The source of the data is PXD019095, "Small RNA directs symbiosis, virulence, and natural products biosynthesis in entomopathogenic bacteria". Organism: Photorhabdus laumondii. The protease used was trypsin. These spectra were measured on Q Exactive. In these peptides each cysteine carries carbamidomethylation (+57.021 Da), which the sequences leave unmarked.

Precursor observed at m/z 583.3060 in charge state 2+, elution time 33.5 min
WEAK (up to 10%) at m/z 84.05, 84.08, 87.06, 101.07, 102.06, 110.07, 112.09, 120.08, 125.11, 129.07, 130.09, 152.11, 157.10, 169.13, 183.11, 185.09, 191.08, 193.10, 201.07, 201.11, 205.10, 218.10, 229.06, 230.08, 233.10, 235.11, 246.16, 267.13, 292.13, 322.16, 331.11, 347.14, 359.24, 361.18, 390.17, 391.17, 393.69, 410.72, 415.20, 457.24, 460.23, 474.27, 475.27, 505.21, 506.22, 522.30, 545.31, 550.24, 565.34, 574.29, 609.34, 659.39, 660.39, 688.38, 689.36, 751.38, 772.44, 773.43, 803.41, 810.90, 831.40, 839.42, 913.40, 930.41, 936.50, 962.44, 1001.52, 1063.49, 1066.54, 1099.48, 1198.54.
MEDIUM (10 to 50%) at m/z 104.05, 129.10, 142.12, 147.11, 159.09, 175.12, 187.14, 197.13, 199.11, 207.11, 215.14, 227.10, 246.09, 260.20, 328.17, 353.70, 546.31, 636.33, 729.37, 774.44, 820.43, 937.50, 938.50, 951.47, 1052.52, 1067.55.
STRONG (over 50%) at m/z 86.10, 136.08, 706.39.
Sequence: LTMNPSYIAR
Conf.: near certain, 99%
Runners-up: n/a
Elemental formula: C51H84N14O15S
Calculated monoisotopic mass: 1164.5961 Da
Precursor mass error: +1.1 ppm
Cleavages seen: 9 of 9
Identified fragments: 706.39 (y6), 136.08 (immonium Y), 86.10 (immonium L/I), 104.05 (immonium M), 820.43 (y7), 951.47 (y8), 187.14 (a2), 215.14 (b2), 353.70 (y6 2+), 175.12 (y1), 197.13 (b2-H2O), 246.09 (internal MN), 328.17 (b3-H2O), 1052.52 (y9), 609.34 (y5), 205.10 (internal TM-CO), 233.10 (internal TM), 157.10 (internal PS-CO), 246.16 (y2), 522.30 (y4), 218.10 (internal MN-CO), 347.14 (internal TMN), 87.06 (immonium N), 689.36 (y6-NH3), 359.24 (y3), 410.72 (y7 2+), 460.23 (b4), 112.09 (immonium R-NH3), 803.41 (y7-NH3), 688.38 (y6-H2O), 185.09 (internal PS)